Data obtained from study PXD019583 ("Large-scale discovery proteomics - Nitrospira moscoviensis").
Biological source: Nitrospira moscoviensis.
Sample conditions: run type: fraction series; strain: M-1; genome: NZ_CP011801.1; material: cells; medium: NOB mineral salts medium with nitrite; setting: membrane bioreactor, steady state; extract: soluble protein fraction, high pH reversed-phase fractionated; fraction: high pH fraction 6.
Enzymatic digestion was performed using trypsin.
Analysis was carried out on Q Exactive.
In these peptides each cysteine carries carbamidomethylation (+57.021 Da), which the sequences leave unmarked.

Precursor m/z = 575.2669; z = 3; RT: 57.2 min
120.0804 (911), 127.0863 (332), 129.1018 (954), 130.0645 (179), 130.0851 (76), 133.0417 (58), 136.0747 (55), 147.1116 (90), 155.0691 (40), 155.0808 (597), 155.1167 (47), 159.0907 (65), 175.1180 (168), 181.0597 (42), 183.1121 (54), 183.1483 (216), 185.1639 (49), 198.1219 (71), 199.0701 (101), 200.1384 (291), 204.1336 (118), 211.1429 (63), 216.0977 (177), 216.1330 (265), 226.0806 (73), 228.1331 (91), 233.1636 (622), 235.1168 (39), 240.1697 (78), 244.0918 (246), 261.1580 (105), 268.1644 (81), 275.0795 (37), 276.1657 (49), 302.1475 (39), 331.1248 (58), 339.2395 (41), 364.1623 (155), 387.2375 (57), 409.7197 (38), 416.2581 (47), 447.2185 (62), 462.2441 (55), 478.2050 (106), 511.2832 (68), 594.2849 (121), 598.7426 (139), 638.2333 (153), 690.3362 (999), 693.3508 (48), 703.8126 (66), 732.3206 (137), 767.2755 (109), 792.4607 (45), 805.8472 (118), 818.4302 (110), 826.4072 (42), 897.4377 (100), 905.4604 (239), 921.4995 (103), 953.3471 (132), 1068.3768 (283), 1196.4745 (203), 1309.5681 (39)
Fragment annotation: Imm-F = 120.0804, y1-H2O = 129.1018, y1-NH3 = 130.0851, Imm-C(cam) = 133.0417, y1 = 147.1116, Imm-W = 159.0907, y2 = 204.1336, a2 = 233.1636, b2 = 261.1580, int(GPI) = 268.1644, int(FGP) = 302.1475, int(PIK) = 339.2395, y3 = 364.1623, y4 = 478.2050, y9++ = 598.7426, y5 = 638.2333, y11++ = 703.8126, y12++ = 732.3206, y6 = 767.2755, y13++ = 805.8472, y7 = 953.3471, y8 = 1068.3768, y9 = 1196.4745, y10 = 1309.5681
Proposed peptides:
1. IFGPIKDWECNCGK (very high, 99%)
Chemical formula: C76H114N20O22S2 | Monoisotopic mass: 1722.7858 Da | Share of listed intensity explained: 46% | Bonds covered: 13 of 13 | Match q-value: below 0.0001 | From protein: DNA-directed RNA polymerase subunit beta' (rpoC, A0A0K2G9J9) | Species: Nitrospira moscoviensis | Order taken from the database: none